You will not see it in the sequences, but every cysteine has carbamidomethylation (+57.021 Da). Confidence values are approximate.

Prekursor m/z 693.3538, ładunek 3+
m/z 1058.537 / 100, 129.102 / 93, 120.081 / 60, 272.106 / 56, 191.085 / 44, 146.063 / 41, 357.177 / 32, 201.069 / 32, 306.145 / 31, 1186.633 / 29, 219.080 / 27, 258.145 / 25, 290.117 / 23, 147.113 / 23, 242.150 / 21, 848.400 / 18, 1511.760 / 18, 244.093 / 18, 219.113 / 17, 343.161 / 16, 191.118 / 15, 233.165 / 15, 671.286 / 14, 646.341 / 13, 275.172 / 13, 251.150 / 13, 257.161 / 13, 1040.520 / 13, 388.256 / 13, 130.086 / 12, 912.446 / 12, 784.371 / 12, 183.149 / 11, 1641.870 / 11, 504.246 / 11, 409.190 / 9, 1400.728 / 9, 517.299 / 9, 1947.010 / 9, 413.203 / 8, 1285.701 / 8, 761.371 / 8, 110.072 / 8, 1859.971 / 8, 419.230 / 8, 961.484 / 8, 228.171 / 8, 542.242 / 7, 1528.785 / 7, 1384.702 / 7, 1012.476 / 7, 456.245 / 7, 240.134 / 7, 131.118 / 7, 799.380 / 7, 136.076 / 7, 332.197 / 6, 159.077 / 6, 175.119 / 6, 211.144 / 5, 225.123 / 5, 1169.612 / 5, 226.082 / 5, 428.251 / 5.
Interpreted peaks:
immonium F: 120.081
y1-H2O: 129.102
y1-NH3: 130.086
y1: 147.113
int SA: 159.077
int PL-CO: 183.149
a2: 191.085
int AF-CO: 191.118
b2-H2O: 201.069
int PL: 211.144
b2: 219.080
int AF: 219.113
int VK: 228.171
int LQ: 242.150
int QD: 244.093
y2-H2O: 257.161
y2-NH3: 258.145
b3-H2O: 272.106
y2: 275.172
b3: 290.117
int SAF: 306.145
int AFL: 332.197
int QDV: 343.161
int LQD: 357.177
y3: 388.256
int PLSD: 413.203
int SAFL: 419.230
int LQDV: 456.245
int FLQD: 504.246
y4: 517.299
y5: 646.341
int PLSDEE: 671.286
y6: 761.371
y7: 848.400
y8: 961.484
y9-H2O: 1040.520
y9: 1058.537
y10-NH3: 1169.612
y10: 1186.633
y11: 1285.701
y12: 1400.728
y13-NH3: 1511.760
y13: 1528.785
y14: 1641.870
y16: 1859.971
y17: 1947.010
Match: MSAFLQDVKPLSDEELQK
P(correct): 99%
Chemical formula: C91H148N22O31S; Matched intensity: 84%; Precursor neutral mass: 2077.040 Da; Order taken from the database: none

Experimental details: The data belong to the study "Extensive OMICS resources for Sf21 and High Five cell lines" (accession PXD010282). Species in the dataset: Spodoptera frugiperda and Trichoplusia ni. The sample: strain: Sf21; material: cells; extract: tryptic peptides, high pH reversed-phase prefractionated; method: MaxQuant Andromeda peak list, HCD FTMS. enzyme=trypsin. Fragment m/z values are singly charged equivalents where a charge could be assigned, and as recorded otherwise.